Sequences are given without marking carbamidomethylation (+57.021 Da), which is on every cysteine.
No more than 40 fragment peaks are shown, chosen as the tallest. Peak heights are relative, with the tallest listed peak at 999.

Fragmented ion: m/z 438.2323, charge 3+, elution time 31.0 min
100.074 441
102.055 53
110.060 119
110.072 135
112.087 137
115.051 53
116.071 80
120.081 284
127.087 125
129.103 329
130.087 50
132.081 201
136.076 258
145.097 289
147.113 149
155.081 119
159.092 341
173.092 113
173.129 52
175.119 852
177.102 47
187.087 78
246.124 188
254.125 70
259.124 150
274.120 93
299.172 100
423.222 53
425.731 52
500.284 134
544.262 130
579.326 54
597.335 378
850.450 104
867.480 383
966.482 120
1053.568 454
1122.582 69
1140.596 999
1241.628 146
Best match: ATSWNRPPIDR
Assignment confidence: secure
PTMs: none
Monoisotopic mass: 1311.6684 Da
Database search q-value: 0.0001
Source protein: TldD/PmbA family protein (FUT82_12645, A0A0B7GX77)
Identified fragments: 112.087 = R-NH3 immonium | 145.097 = a2+ | 155.081 = b2-H2O+ | 159.092 = W immonium | 173.092 = b2+ | 175.119 = y1+ | 246.124 = internal-SW-CO | 274.120 = internal-SW | 299.172 = y5++ | 423.222 = internal-PPID | 425.731 = y7-NH3++ | 500.284 = y4+ | 544.262 = internal-SWNR | 579.326 = y5-H2O+ | 597.335 = y5+ | 850.450 = y7-NH3+ | 867.480 = y7+ | 1053.568 = y8+ | 1122.582 = y9-H2O+ | 1140.596 = y9+

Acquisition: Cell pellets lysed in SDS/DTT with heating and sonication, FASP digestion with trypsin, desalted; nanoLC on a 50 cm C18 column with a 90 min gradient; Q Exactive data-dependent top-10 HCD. The peptides come from proteins digested with trypsin. Acquisition was done on Q Exactive.